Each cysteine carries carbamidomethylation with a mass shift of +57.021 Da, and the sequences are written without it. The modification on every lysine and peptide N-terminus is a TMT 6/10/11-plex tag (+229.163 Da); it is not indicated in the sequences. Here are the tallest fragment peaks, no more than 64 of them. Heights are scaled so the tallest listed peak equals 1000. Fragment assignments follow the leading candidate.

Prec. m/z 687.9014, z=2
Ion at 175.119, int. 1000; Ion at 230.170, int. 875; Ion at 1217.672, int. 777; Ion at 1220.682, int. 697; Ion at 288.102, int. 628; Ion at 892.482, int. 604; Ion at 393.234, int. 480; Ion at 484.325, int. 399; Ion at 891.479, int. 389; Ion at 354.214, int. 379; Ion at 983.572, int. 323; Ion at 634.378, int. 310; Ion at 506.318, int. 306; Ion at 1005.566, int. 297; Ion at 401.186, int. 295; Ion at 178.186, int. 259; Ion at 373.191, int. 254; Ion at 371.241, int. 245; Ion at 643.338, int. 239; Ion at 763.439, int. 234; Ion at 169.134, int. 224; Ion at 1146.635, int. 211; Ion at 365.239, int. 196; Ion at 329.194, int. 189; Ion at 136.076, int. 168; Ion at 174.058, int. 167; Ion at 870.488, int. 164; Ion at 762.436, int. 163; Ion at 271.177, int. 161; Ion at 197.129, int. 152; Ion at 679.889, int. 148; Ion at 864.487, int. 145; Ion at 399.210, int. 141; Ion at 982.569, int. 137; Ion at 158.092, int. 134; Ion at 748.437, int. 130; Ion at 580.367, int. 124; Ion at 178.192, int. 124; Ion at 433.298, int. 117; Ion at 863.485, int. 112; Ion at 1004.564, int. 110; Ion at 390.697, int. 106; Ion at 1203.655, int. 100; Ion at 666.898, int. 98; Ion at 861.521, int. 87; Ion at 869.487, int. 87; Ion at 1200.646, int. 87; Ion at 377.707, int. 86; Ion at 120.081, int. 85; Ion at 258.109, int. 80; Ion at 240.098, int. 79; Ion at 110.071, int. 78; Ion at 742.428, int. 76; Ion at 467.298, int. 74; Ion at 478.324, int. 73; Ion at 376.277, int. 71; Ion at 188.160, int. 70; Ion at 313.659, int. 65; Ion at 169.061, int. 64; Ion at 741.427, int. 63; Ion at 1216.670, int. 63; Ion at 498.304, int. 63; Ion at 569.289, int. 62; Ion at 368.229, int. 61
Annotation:
175.12: y1
371.24: y3
484.33: y4
741.43: y6
869.49: y7
982.57: y8
393.23: b1
506.32: b2
634.38: b3
762.44: b4
891.48: b5
1004.56: b6
158.09: y1-NH3
354.21: y3-NH3
467.30: y4-NH3
365.24: a1
478.32: a2
863.49: a5
136.08: immonium Y
230.17: cleaved tag
Peptide candidates: {"YLQQELPVR": 0.99}
Chemical formula: C60[13C]4H104N15[15N]O17 | Calculated monoisotopic mass: 1373.7870 Da | Precursor mass error: +0.9 ppm | Share of listed intensity explained: 41% | Backbone bonds with an ion: 7 of 8 | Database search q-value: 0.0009 | Source protein: Branched-chain alpha-ketoacid dehydrogenase kinase (BCKDK, O14874) | Position in protein: 93-101 | Taxon: Homo sapiens | Measured neutral mass: 1373.788 Da

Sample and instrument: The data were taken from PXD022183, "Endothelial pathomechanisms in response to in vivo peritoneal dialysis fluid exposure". The material is from Homo sapiens. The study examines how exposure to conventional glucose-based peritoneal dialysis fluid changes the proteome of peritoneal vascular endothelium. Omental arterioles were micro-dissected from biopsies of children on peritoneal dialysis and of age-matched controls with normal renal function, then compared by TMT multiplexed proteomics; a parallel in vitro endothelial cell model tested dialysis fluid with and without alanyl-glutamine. The proteins had been digested by trypsin. Fragment spectra were generated by HCD and measured on Q Exactive.